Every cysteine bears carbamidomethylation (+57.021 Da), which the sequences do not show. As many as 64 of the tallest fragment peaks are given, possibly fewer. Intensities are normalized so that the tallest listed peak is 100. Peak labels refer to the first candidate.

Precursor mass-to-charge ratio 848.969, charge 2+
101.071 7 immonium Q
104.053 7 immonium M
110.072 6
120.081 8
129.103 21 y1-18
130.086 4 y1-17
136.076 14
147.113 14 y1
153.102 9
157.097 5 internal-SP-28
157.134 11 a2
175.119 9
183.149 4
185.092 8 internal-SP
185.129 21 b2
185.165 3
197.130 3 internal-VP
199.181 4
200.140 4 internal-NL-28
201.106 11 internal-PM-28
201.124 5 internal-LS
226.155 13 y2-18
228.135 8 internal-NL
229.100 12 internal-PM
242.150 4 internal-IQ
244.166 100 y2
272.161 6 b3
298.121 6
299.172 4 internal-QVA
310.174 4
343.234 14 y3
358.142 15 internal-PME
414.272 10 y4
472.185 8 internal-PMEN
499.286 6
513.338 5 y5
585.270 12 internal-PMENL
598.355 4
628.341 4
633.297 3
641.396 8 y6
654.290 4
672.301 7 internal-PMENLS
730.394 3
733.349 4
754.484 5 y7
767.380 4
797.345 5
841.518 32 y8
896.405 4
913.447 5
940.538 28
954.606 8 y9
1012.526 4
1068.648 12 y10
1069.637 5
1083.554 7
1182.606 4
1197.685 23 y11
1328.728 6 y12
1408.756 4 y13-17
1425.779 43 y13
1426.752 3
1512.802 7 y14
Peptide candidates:
1. LASPMENLSIQVAVPK, 99%
PTMs: none; Matched intensity: 75%; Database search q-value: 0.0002; Protein: AP-1 complex subunit gamma (Tb04.5E12.910, Q580A4); Location: 723-738; Taxon: Trypanosoma brucei; Observed mass: 1695.923 Da; Stretches of unproven order: L1-A2

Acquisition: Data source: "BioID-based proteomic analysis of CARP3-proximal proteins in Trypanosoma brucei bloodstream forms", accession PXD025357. This one is from Trypanosoma brucei. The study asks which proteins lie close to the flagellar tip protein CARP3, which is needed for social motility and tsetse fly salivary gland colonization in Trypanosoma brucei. Protease: trypsin. Instrument of acquisition: Q Exactive. Peaks come from MaxQuant's processed lists, in which most multiply charged fragments are given as 1+.